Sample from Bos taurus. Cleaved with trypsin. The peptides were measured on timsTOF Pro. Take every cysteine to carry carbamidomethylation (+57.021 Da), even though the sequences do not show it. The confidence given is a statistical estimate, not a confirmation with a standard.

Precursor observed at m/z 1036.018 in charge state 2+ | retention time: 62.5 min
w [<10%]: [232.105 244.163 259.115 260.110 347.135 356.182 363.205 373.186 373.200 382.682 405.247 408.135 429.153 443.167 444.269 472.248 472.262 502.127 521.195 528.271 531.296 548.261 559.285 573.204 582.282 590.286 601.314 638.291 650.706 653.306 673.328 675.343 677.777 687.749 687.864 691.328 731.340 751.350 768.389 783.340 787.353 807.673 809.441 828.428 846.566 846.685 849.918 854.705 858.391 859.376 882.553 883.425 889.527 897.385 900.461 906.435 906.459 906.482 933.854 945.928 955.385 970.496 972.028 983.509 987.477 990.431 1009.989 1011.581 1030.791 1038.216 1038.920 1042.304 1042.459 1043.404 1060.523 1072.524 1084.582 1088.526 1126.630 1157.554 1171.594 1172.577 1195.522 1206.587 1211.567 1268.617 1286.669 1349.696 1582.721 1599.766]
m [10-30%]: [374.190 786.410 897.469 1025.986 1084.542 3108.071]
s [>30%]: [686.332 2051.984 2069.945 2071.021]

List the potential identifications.
CVLVSNLNSTSPIPETDPK (prob. 99%)

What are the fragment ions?
232.105  a2+
244.163  y2+
260.110  b2+
373.186  b3+
472.262  b4+
559.285  b5+
653.306  internal PIPETD
673.328  b6+
686.332  y6+
691.328  y13-NH3++
768.389  b7-H2O+
786.410  b7+
849.918  y16++
883.425  b8-NH3+
897.469  y17-H2O++
900.461  b8+
906.482  y17++
983.509  y9+
987.477  b9+
1084.542  y10+
1088.526  b10+
1157.554  b11-H2O+
1171.594  y11+
1268.617  y12-NH3+
1582.721  y15-NH3+
1599.766  y15+
2071.021  precursor+

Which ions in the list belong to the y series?
y2, y6, y9, y10, y11, y15, y16 and y17.

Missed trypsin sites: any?
No, none.

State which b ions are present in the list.
b2, b3, b4, b5, b6, b7, b8, b9 and b10.